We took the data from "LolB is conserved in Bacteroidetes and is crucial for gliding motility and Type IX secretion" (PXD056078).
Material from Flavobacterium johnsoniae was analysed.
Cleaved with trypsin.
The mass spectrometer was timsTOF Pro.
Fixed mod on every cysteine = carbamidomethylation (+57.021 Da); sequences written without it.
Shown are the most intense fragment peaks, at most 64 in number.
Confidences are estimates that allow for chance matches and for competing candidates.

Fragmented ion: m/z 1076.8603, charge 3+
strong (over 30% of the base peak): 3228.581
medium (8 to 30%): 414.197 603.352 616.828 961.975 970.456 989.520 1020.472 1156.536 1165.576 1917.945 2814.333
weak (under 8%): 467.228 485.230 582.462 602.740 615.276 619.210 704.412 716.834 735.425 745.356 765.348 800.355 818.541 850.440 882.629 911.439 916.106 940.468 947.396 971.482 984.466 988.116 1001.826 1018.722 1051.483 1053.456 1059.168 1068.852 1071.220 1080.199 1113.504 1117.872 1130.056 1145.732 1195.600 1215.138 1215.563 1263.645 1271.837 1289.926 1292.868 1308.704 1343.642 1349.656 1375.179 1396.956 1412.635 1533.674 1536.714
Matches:
1. NGEIAEWVAGGNLYTDKFTENSQTAFPLR - 90%
Elemental formula: C144H214N38O47
Monoisotopic mass: 3227.5524 Da
Error: +2.1 ppm
Matched intensity: 21%
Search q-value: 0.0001
From protein: TonB-dependent receptor, plug (Fjoh_3092, A5FFB9)
Measured neutral mass: 3227.559 Da
Stretches of unproven order: N1-I4, E6-W7, G10-L13, Y14-F18, T19-Q23, A25-R29
Ions assigned: 414.197 b4, 467.228 b5-H2O, 485.230 b5, 603.352 y5, 704.412 y6, 800.355 b7, 970.456 b9, 1130.056 y20²⁺, 1165.576 y21²⁺, 1263.645 y11, 1917.945 y16